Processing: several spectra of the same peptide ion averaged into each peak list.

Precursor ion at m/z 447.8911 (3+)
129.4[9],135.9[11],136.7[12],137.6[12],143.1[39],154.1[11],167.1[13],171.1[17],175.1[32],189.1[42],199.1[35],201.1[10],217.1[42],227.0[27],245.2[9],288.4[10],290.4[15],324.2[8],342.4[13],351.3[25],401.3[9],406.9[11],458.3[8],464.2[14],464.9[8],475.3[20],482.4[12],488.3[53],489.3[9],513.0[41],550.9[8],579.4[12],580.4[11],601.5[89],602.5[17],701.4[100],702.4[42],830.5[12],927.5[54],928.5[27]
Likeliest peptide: GLFPPEPEHYR, 0.99
Formula: C63H88N16O17; Calculated mass: 1340.6513 Da; Explained intensity: 48%
Matched peaks: 143.1 = a2; 171.1 = b2; 175.1 = y1; 342.4 = y5-H2O++ or y8+++; 351.3 = y5++; 406.9 = y6-H2O++; 458.3 = y3-NH3; 464.2 = y7++; 475.3 = y3; 513.0 = y8++; 701.4 = y5; 702.4 = y5 M+1; 830.5 = y6; 927.5 = y7; 928.5 = y7 M+1

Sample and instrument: The analysed material came from Zea mays. Peptides were fragmented with HCD. Low-resolution MS/MS; allow 0.5 m/z on fragment masses.